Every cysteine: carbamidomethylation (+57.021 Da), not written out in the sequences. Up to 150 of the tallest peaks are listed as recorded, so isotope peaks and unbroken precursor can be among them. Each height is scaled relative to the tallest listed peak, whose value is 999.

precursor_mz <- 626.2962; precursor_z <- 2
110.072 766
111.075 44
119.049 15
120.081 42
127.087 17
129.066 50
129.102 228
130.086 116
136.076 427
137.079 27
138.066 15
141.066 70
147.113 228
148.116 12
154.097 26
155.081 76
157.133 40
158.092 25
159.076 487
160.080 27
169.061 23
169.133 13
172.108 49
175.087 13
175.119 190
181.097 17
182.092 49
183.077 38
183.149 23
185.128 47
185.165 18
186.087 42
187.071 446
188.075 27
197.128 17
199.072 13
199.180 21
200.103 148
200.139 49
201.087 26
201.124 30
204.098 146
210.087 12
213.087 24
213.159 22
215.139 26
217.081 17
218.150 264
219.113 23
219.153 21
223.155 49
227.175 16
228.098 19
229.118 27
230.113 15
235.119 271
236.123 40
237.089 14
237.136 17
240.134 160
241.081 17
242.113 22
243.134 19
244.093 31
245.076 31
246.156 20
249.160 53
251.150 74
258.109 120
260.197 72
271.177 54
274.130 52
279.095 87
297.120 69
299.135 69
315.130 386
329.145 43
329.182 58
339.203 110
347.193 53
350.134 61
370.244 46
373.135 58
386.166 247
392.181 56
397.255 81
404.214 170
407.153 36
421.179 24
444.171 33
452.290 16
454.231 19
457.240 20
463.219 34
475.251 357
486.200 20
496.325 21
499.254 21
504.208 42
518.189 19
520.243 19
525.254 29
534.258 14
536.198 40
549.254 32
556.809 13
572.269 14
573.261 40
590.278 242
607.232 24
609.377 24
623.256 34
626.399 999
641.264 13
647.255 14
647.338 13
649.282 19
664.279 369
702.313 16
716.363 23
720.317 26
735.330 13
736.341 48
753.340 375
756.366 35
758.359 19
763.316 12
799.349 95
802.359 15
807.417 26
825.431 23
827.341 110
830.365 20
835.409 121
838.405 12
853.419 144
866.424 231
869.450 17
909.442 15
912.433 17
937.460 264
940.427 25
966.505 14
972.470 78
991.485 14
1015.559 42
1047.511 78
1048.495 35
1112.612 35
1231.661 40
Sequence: DAQALYDAGEAK, probability 99%
Mods: none
Calculated mass: 1250.5779 Da
Bond coverage: 10 of 11
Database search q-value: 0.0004
Measured neutral mass: 1250.578 Da
Annotation: int AG = 129.066 | y1-H2O = 129.102 | y1-NH3 = 130.086 | Imm-Y = 136.076 | Imm-Y isotope = 137.079 | y1 = 147.113 | y1 isotope = 148.116 | int AL-CO = 157.133 | a2 = 159.076 | a2 isotope = 160.080 | b2-H2O = 169.061 | int AQ-CO = 172.108 | int EA-H2O = 183.077 | int AL = 185.128 | b2 = 187.071 | b2 isotope = 188.075 | int AQ = 200.103 | y2-H2O = 200.139 | int EA = 201.087 | y2-NH3 = 201.124 | y2 = 218.150 | y2 isotope = 219.153 | int DAG = 244.093 | int AGE = 258.109 | int YD = 279.095 | b3-H2O = 297.120 | b3 = 315.130 | int AGEA = 329.145 | y3-H2O = 329.182 | y3 = 347.193 | int YDA = 350.134 | int DAGE = 373.135 | b4 = 386.166 | int LYD = 392.181 | y4 = 404.214 | int YDAG = 407.153 | y5-H2O = 457.240 | int ALYD = 463.219 | y5 = 475.251 | b5 = 499.254 | y6-H2O = 572.269 | y6 = 590.278 | y7-H2O = 735.330 | y7 = 753.340 | b8-H2O = 830.365 | y8 = 866.424 | y9 = 937.460 | y10-H2O = 1047.511 | y10-NH3 = 1048.495

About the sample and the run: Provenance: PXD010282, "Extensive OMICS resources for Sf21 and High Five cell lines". The study's record names Spodoptera frugiperda and Trichoplusia ni. Experimental condition: strain: Sf21; material: cells; extract: tryptic peptides, high pH reversed-phase prefractionated; method: MaxQuant Andromeda peak list, HCD FTMS. The digesting enzyme was trypsin. The peak lists were processed by MaxQuant, which moves fragments of known charge to their 1+ m/z.